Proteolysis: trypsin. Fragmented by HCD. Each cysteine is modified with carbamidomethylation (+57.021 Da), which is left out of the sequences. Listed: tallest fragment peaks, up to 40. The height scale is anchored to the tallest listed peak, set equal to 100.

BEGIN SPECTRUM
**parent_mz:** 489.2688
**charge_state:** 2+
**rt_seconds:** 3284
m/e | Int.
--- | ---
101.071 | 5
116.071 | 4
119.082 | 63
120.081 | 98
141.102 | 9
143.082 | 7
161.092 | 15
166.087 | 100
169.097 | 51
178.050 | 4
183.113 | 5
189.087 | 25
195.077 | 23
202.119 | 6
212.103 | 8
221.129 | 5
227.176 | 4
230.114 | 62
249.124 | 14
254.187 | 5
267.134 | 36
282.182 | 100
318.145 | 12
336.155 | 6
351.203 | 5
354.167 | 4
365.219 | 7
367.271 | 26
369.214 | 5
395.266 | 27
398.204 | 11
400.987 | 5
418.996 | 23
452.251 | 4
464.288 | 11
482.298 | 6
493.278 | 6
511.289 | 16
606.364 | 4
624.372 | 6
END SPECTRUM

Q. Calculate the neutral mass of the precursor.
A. It is 976.523 Da, since (m/z − 1.00728) × 2 gives that value.

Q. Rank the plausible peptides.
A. TQPALLSTF
How sure: almost certain

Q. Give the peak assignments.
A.
| m/z | ion |
|---|---|
| 166.087 | y(1) |
| 282.182 | int(PAL) |
| 120.081 | immonium F |
| 230.114 | b(2) |
| 169.097 | int(PA) |
| 267.134 | y(2) |
| 395.266 | int(PALL) |
| 189.087 | int(ST) |
| 511.289 | b(5) |
| 161.092 | int(ST-CO) |
| 249.124 | y(2)-H2O |
| 398.204 | b(4) |
| 141.102 | int(PA-CO) |
| 212.103 | b(2)-H2O |
| 482.298 | int(PALLS) |
| 493.278 | b(5)-H2O |
| 336.155 | y(3)-H2O |
| 202.119 | a(2) |
| 624.372 | b(6) |
| 101.071 | immonium Q |
| 354.167 | y(3) |
| 606.364 | b(6)-H2O |
| 227.176 | int(LL) |

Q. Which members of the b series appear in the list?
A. b2, b4, b5 and b6.

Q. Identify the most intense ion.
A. The ion y(1) accounts for m/z 166.087: the last residue (F), charge 1+.

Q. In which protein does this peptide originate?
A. Phosphatidylinositol-glycan-specific phospholipase D (Gpld1, O70362), residues 698 to 706.